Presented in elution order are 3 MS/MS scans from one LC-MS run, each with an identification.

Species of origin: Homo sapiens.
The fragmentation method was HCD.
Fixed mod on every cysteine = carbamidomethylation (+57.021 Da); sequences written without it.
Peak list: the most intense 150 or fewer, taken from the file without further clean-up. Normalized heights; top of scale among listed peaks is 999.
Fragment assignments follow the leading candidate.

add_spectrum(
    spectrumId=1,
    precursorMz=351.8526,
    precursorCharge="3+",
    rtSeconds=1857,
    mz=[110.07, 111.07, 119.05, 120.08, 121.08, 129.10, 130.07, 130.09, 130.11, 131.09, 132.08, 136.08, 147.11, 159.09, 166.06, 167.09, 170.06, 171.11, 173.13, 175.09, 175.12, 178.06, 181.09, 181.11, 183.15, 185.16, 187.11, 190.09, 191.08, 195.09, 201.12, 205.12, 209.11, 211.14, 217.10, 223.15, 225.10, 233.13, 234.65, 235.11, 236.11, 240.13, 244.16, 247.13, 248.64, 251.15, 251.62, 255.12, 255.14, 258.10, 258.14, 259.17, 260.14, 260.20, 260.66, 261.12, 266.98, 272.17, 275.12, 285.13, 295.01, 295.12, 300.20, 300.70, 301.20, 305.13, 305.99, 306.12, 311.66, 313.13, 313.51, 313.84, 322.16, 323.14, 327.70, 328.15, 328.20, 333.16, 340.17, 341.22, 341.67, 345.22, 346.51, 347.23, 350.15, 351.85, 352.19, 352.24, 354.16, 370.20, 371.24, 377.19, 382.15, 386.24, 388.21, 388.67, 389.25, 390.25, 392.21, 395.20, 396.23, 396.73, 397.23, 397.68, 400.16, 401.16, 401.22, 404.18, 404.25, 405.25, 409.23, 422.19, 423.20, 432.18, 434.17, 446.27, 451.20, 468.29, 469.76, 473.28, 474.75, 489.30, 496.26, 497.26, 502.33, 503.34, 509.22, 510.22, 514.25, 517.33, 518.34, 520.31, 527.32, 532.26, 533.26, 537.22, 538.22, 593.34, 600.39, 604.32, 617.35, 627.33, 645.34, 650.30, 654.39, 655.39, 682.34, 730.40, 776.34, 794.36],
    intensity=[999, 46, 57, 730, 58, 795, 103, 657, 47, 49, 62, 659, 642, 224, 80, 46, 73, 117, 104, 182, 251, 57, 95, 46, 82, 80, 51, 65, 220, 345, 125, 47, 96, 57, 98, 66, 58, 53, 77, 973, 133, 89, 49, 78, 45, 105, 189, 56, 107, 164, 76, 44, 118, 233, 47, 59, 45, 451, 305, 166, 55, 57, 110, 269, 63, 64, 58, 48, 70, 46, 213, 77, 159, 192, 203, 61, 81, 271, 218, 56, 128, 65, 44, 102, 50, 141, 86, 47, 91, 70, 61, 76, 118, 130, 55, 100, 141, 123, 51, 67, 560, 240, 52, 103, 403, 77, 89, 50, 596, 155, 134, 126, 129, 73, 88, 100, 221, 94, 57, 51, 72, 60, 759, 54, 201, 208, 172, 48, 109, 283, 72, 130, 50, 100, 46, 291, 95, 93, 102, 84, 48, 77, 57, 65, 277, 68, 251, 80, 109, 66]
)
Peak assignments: y1 147.11, y2 260.20, y3 347.23, y4 404.25, y5 517.33, y5(2+) 259.17, y6 654.39, y6(2+) 327.70, y7(2+) 396.23, y8(3+) 313.51, b3 400.16, b4 537.22, b5 650.30, b6(2+) 354.16, b7 794.36, b7(2+) 397.68, y1-H2O 129.10, y1-NH3 130.09, y4-H2O 386.24, b3-H2O 382.15, b7-H2O 776.34, b7-H2O(2+) 388.67, a2 235.11, a4 509.22, prec(3+) 351.85, internal IGS-H2O 240.13, internal IGS 258.14, internal HHI 388.21, internal HIGS 395.20, internal FHH 422.19, immonium H 110.07, immonium F 120.08, immonium H+i 111.07, immonium F+i 121.08, y1-H2O+i 130.11, y1-NH3+i 131.09, a2+i 236.11, y8(3+)+i 313.84, y6(2+)+i 328.20, prec(3+)+i 352.19, y7(2+)+i 396.73, y7(2+)+2i 397.23, b3+i 401.16, y4+i 405.25, y5+i 518.34, b4+i 538.22, y6+i 655.39
Top candidate: DFHHIGSIK
Conf.: 99%
Error: -4.1 ppm

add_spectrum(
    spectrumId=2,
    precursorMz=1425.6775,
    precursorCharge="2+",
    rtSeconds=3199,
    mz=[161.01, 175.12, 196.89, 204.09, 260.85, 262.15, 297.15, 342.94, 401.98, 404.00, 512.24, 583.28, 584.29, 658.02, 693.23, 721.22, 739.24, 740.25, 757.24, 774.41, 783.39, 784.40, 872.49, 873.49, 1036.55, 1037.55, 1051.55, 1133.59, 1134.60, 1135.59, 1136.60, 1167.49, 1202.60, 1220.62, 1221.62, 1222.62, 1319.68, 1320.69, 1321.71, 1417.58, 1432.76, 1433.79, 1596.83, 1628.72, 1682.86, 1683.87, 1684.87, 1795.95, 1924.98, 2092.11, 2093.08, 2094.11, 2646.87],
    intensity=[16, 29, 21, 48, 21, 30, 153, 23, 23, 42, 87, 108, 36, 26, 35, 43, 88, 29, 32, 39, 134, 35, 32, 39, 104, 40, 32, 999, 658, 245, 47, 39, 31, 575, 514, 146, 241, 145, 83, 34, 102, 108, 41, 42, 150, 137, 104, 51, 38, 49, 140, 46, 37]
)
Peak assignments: y1 175.12, y2 262.15, y4 512.24, y5 583.28, y7 783.39, y10 1036.55, y11 1133.59, y12 1220.62, y13 1319.68, y14 1432.76, y16 1682.86, y17 1795.95, y20 2092.11, y12-H2O 1202.60, internal PAQ 297.15, y5+i 584.29, y7+i 784.40, y10+i 1037.55, y11+i 1134.60, y12+i 1221.62, y12+2i 1222.62, y13+i 1320.69, y16+i 1683.87, y16+2i 1684.87
Top candidate: CSSSSSYPAQISYLVSPPGVSIASYSR
Conf.: 99%
Error: -4.8 ppm

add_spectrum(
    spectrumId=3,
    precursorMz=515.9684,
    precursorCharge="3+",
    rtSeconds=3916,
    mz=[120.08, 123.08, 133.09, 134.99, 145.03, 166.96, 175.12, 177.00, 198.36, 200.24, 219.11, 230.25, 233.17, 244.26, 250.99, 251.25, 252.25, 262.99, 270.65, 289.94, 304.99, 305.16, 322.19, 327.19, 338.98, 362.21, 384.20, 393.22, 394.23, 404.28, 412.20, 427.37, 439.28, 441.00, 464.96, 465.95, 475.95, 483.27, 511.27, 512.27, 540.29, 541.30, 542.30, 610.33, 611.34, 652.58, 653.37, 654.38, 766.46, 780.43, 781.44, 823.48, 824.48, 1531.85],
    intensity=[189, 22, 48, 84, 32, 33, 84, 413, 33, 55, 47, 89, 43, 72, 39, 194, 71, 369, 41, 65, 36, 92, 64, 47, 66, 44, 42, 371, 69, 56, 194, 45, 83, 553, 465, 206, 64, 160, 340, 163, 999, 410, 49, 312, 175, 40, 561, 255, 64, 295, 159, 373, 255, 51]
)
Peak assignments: y1 175.12, y2 322.19, y3 393.22, y4 540.29, y4(2+) 270.65, y5 653.37, y5(2+) 327.19, y6 766.46, y7 823.48, b4 412.20, b5 511.27, b6 610.33, b8 780.43, y2-NH3 305.16, a4 384.20, a5 483.27, internal FA 219.11, immonium F 120.08, y3+i 394.23, b5+i 512.27, y4+i 541.30, y4+2i 542.30, b6+i 611.34, y5+i 654.38, b8+i 781.44, y7+i 824.48
Top candidate: PAWGVVLGLLFAFR
Conf.: 99%
Error: -2.2 ppm